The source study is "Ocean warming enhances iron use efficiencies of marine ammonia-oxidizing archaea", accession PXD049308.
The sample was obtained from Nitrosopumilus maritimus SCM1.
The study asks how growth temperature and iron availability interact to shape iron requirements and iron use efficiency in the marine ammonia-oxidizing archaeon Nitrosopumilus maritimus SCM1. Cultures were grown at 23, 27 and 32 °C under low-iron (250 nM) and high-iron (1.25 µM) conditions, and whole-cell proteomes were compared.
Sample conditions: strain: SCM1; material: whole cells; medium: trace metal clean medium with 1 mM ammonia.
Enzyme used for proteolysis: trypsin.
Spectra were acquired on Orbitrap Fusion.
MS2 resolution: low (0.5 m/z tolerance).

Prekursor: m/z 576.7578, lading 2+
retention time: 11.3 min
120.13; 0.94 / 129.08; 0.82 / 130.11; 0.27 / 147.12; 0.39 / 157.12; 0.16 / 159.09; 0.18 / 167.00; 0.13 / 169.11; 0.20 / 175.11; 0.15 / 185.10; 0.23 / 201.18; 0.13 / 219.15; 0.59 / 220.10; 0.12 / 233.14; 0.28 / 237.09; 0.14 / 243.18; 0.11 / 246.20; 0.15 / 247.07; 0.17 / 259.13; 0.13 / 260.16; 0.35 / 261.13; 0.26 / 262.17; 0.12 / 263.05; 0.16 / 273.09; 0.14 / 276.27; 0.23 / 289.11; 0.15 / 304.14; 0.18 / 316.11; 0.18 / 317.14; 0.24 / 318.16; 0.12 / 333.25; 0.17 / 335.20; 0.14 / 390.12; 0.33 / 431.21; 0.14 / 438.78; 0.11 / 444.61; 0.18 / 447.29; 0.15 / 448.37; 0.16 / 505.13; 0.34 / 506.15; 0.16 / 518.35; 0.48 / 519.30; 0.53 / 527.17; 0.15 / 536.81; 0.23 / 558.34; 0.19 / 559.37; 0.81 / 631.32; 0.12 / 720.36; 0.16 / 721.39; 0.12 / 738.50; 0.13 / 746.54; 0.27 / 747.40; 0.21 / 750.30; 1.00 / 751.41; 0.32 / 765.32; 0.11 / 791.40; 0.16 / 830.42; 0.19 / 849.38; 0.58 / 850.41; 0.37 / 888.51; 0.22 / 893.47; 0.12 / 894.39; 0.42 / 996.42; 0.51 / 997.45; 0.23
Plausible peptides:
- GVFVEDDDEK	very high
Mods: none | Formula: C49H73N11O21 | Theoretical neutral mass: 1151.4982 Da | Precursor mass error: +2.4 ppm | Cleavages seen: 4 of 9 | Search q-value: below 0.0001 | Protein: Pyridoxamine 5'-phosphate oxidase-related FMN-binding (Nmar_1106, A9A4M4) | Location: 113-122 | Organism: Nitrosopumilus maritimus | Precursor neutral mass: 1151.501 Da
Annotation:
immonium F: 120.13
a2: 129.08
y1: 147.12
b2: 157.12
y2-NH3: 259.13
y2 or a3: 276.27
b3: 304.14
y6: 750.30
y6 M+1: 751.41
y7: 849.38
y7 M+1: 850.41
y8: 996.42
y8 M+1: 997.45